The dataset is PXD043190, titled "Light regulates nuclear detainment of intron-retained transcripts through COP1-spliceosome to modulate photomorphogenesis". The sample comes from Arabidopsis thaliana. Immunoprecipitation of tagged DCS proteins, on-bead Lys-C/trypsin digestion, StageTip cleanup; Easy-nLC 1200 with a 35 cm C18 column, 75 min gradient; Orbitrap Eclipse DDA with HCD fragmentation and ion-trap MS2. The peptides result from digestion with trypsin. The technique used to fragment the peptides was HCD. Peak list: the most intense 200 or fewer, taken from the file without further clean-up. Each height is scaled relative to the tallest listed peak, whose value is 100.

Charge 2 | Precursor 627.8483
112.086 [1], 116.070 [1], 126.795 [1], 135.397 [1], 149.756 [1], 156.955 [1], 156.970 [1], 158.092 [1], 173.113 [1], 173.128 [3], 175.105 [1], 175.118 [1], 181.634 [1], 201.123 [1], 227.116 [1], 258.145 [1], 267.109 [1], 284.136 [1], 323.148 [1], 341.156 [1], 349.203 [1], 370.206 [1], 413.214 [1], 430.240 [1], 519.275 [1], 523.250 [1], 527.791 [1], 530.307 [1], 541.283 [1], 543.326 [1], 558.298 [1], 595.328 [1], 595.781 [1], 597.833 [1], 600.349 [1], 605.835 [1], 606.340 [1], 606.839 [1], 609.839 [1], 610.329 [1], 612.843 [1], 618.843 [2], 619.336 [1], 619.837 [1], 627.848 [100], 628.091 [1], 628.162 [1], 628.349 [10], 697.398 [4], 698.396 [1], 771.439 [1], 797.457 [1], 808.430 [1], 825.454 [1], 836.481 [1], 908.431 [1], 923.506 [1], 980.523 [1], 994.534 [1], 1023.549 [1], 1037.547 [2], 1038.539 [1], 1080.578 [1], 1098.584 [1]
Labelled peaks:
175.118: y1
430.240: y4
543.326: y5
600.349: y6
697.398: y7
349.203: y7++
527.791: y11++
201.123: b2
258.145: b3
558.298: b6
825.454: b9
1023.549: b11
1080.578: b12
158.092: y1-NH3
413.214: y4-NH3
836.481: y8-NH3
923.506: y9-NH3
980.523: y10-NH3
1037.547: y11-NH3
519.275: y11-NH3++
808.430: b9-NH3
173.128: a2
530.307: a6
797.457: a9
618.843: parent-H2O++
619.336: parent-NH3++
627.848: parent++
112.086: immonium R-NH3
619.837: parent-NH3++ isotope
628.349: parent++ isotope
698.396: y7 isotope
Putative peptide: SLGGSRPGLPTGR [almost certain]
Mods: none; Chemical formula: C52H91N19O17; Precursor mass error: -1.6 ppm; Share of listed intensity explained: 92%; Cleavages seen: 8 of 12; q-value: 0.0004; Precursor neutral mass: 1253.682 Da